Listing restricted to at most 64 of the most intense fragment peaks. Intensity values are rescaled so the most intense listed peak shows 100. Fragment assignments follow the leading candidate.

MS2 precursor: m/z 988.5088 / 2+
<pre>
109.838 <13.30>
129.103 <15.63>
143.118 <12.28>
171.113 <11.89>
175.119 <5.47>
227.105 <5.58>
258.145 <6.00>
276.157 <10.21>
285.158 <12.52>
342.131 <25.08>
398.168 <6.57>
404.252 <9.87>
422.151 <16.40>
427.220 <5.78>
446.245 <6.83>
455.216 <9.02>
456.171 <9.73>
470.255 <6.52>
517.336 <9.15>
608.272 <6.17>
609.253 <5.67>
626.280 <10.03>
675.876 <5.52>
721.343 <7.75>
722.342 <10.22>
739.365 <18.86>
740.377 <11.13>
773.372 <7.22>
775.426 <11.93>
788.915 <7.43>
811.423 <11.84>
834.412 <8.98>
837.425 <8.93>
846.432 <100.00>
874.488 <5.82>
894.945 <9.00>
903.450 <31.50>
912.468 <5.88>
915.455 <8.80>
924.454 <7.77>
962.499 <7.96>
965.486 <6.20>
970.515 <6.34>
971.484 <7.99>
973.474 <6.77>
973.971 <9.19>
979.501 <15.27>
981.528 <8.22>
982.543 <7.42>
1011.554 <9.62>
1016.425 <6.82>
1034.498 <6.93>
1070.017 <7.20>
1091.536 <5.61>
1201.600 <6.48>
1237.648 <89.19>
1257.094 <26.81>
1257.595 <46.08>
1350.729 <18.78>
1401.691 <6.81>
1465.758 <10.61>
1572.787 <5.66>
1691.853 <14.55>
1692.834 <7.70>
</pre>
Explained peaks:
m/z 276.16: y2 +EK
m/z 404.25: y3 +K
m/z 517.34: y4 +L
m/z 775.43: y6 +EE
m/z 874.49: y7 +V
m/z 1011.55: y8 +H
m/z 1237.65: y10 +PE
m/z 1350.73: y11 +L
m/z 675.88: y11++
m/z 1465.76: y12 +D
m/z 1691.85: y14 +PE
m/z 846.43: y14++
m/z 903.45: y15++ +N
m/z 171.11: b2 +GL
m/z 285.16: b3 +N
m/z 626.28: b6 +PED
m/z 739.37: b7 +L
m/z 1201.60: b11
m/z 915.46: b16++
m/z 129.10: y1-H2O
m/z 258.15: y2-H2O
m/z 837.43: y14-H2O++
m/z 894.95: y15-NH3++
m/z 608.27: b6-H2O
m/z 609.25: b6-NH3
m/z 722.34: b7-NH3
m/z 143.12: a2
m/z 979.50: p-H2O++
m/z 227.11: PE internal
m/z 342.13: PED internal
m/z 455.22: PEDL internal
m/z 456.17: NPED internal
What it could be: {"GLNPEDLPEHVEELKEK": "almost certain"}
Modifications: none | Calculated monoisotopic mass: 1974.9898 Da | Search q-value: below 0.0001 | Species: Methanococcus maripaludis | Order not shown by the fragments: G1-L2, P4-E5, P8-E9

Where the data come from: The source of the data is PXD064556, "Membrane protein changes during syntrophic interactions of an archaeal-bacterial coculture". Species listed for the study: Nitratidesulfovibrio vulgaris str. Hildenborough and Methanococcus maripaludis S2. Digestion enzyme: trypsin. How were the spectra acquired? On Orbitrap Exploris 480, using HCD.